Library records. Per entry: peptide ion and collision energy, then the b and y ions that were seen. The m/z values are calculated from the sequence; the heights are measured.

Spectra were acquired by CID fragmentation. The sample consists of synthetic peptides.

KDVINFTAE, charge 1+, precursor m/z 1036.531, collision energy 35
320.145|1 <y(3)>
343.198|1 <b(3)>
456.282|11 <b(4)>
467.214|1 <y(4)>
570.325|6 <b(5)>
581.257|3 <y(5)>
694.341|3 <y(6)>
717.393|38 <b(6)>
793.409|3 <y(7)>
818.441|45 <b(7)>
889.478|100 <b(8)>
908.436|2 <y(8)>

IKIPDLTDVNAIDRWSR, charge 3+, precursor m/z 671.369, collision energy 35
242.186|4 <b(2)>
262.151|1 <y(2)>
284.179|1 <b(5) 2+>
302.669|1 <y(4) 2+>
355.270|7 <b(3)>
360.183|1 <y(5) 2+>
391.245|1 <b(7) 2+>
448.230|1 <y(3)>
452.243|1 <y(7) 2+>
452.323|1 <b(4)>
498.292|1 <b(9) 2+>
509.265|1 <y(8) 2+>
555.314|1 <b(10) 2+>
558.799|2 <y(9) 2+>
567.350|1 <b(5)>
604.331|2 <y(4)>
616.313|1 <y(10) 2+>
647.374|1 <b(12) 2+>
666.836|1 <y(11) 2+>
680.434|1 <b(6)>
723.378|3 <y(12) 2+>
780.892|1 <y(13) 2+>
781.482|1 <b(7)>
782.938|1 <b(14) 2+>
829.418|100 <y(14) 2+>
832.442|1 <y(6)>
875.978|1 <b(15) 2+>
885.960|45 <y(15) 2+>
896.509|1 <b(8)>
903.480|1 <y(7)>
919.494|1 <b(16) 2+>
950.008|1 <y(16) 2+>
995.577|1 <b(9)>
1017.522|1 <y(8)>
1109.620|1 <b(10)>
1116.591|1 <y(9)>
1231.618|1 <y(10)>
1408.768|1 <b(13)>
1770.913|1 <y(15)>

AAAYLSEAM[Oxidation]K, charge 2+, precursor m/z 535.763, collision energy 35
214.119|15 <b(3)>
291.134|1 <y(5) 2+>
294.148|4 <y(2)>
347.676|1 <y(6) 2+>
365.185|9 <y(3)>
377.182|22 <b(4)>
429.207|6 <y(7) 2+>
464.726|38 <y(8) 2+>
490.266|53 <b(5)>
494.228|24 <y(4)>
500.244|4 <y(9) 2+>
577.298|11 <b(6)>
581.260|100 <y(5)>
694.344|81 <y(6)>
706.341|5 <b(7)>
777.378|3 <b(8)>
857.407|38 <y(7)>
924.413|14 <b(9)>
928.444|29 <y(8)>
999.482|1 <y(9)>

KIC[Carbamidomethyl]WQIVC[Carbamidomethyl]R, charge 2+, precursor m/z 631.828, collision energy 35
242.186|5 <b(2)>
274.155|3 <y(4) 2+>
335.150|13 <y(2)>
338.184|1 <y(5) 2+>
402.217|5 <b(3)>
415.223|1 <b(6) 2+>
431.224|1 <y(6) 2+>
434.218|23 <y(3)>
464.757|1 <b(7) 2+>
511.239|10 <y(7) 2+>
547.302|28 <y(4)>
567.781|7 <y(8) 2+>
588.296|10 <b(4)>
675.361|34 <y(5)>
716.355|3 <b(5)>
829.439|7 <b(6)>
861.440|56 <y(6)>
928.507|9 <b(7)>
1021.471|100 <y(7)>
1088.538|4 <b(8)>
1134.555|40 <y(8)>

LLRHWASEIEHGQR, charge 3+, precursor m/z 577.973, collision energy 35
175.119|3 <y(1)>
180.603|1 <y(3) 2+>
192.142|1 <b(3) 2+>
227.175|1 <b(2)>
249.133|13 <y(4) 2+>
260.671|1 <b(4) 2+>
303.178|5 <y(2)>
313.654|3 <y(5) 2+>
353.711|12 <b(5) 2+>
360.199|25 <y(3)>
370.196|11 <y(6) 2+>
383.277|6 <b(3)>
389.230|23 <b(6) 2+>
432.746|9 <b(7) 2+>
434.717|3 <y(7) 2+>
478.233|12 <y(8) 2+>
497.258|100 <y(4)>
497.267|100 <b(8) 2+>
520.335|16 <b(4)>
553.809|27 <b(9) 2+>
606.791|7 <y(10) 2+>
618.330|31 <b(10) 2+>
626.300|42 <y(5)>
675.321|5 <y(11) 2+>
686.860|11 <b(11) 2+>
706.415|6 <b(5)>
715.370|6 <b(12) 2+>
739.385|20 <y(6)>
753.371|8 <y(12) 2+>
777.452|14 <b(6)>
779.400|12 <b(13) 2+>
809.914|2 <y(13) 2+>
864.484|3 <b(7)>
868.427|6 <y(7)>
955.459|19 <y(8)>
993.526|12 <b(8)>
1026.496|6 <y(9)>
1106.611|4 <b(9)>
1212.576|1 <y(10)>
1235.653|6 <b(10)>
1372.712|1 <b(11)>

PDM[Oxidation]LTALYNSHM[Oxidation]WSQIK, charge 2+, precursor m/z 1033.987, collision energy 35
360.122|23 <b(3)>
388.255|9 <y(3)>
473.206|21 <b(4)>
475.287|34 <y(4)>
574.254|20 <b(5)>
630.290|17 <b(11) 2+>
645.291|49 <b(6)>
655.303|8 <y(10) 2+>
661.367|18 <y(5)>
703.808|16 <b(12) 2+>
747.364|14 <y(12) 2+>
758.375|36 <b(7)>
796.847|10 <b(13) 2+>
808.402|39 <y(6)>
854.430|9 <y(14) 2+>
904.393|42 <b(15) 2+>
921.439|38 <b(8)>
927.948|72 <y(15) 2+>
945.461|45 <y(7)>
960.935|90 <b(16) 2+>
1122.514|10 <b(10)>
1146.536|85 <y(9)>
1259.573|17 <b(11)>
1309.599|100 <y(10)>
1406.608|14 <b(12)>
1422.683|30 <y(11)>
1493.721|32 <y(12)>
1592.687|26 <b(13)>
1594.768|32 <y(13)>
1679.719|12 <b(14)>